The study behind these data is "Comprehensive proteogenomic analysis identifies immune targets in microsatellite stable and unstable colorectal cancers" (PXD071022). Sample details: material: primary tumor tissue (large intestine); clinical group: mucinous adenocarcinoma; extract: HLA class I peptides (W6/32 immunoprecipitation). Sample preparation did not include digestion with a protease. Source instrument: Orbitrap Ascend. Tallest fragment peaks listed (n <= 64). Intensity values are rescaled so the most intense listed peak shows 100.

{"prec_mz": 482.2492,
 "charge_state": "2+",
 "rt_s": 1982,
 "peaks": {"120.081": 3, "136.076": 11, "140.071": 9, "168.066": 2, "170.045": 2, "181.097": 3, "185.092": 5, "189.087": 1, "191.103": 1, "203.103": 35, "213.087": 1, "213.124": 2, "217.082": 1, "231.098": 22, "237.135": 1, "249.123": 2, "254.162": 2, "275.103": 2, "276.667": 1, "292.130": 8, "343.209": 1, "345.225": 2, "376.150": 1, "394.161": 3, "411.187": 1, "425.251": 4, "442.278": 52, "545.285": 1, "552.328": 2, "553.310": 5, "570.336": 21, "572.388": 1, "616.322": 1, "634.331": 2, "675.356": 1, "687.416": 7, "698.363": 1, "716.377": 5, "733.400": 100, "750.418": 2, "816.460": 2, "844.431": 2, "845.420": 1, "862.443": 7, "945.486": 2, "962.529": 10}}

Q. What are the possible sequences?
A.
- TEYQPRAV - 0.99

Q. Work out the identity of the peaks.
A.
136.076,immonium Y
203.103,a2+
213.087,b2-H2O+
231.098,b2+
254.162,int(PR)
292.130,int(YQ)
345.225,y3+
376.150,b3-H2O+
394.161,b3+
425.251,y4-NH3+
442.278,y4+
545.285,int(YQPR)
553.310,y5-NH3+
570.336,y5+
716.377,y6-NH3+
733.400,y6+
844.431,y7-H2O+
845.420,y7-NH3+
862.443,y7+

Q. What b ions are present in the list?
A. b2 and b3.

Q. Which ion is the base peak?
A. The signal at m/z 733.400 is annotated y6+: the last 6 residues (YQPRAV), charge 1+.

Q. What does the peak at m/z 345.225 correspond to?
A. Identity of m/z 345.225: y3+ - the last 3 residues (RAV), charge 1+.

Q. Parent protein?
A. Polycomb group protein ASXL1 (ASXL1, Q8IXJ9), residues 1085 to 1092.